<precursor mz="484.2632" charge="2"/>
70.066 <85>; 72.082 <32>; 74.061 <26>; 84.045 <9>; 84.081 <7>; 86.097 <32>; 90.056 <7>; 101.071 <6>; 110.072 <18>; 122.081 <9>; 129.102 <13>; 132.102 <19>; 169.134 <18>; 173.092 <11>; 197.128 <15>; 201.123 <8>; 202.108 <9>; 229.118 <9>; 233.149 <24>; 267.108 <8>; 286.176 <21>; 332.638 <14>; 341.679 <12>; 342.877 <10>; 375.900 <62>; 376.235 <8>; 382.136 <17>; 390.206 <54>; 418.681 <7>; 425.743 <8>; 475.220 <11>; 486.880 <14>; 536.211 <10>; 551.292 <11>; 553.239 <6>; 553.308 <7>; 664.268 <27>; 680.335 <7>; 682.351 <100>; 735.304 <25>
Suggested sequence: VERPAEPVA
Confidence: secure
Molecular formula: C42H70N12O14
Monoisotopic mass: 966.5134 Da
Error: -1.6 ppm
Cleavages seen: 5 of 8
Species: Homo sapiens
Peak labels:
mz,ion
90.06,y1+
286.18,y3+
229.12,b2+
553.31,b5+
682.35,b6+
341.68,b6++
390.21,b7++
201.12,a2+
169.13,int(PV-CO)
197.13,int(PV)
70.07,imm(P)
72.08,imm(V)
84.05,imm(E-H2O)
Probably co-isolated: HEDPGQATL [z=2] - y1+ 132.10, y2+ 233.15, b2+ 267.11, b3+ 382.14, b5+ 536.21, b6+ 664.27, b7+ 735.30

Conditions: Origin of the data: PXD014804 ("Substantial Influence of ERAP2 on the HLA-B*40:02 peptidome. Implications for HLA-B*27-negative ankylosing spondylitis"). Source species: Homo sapiens. Conditions of this sample: strain: HMy2.C1R transfected with HLA-B*40:02; material: B lymphoblastoid cells; extract: HLA class I-bound peptides (W6/32 immunoaffinity, acid elution). Take into account that no protease digestion was applied to these peptides. Instrument used: Q Exactive. Fragmentation used: HCD.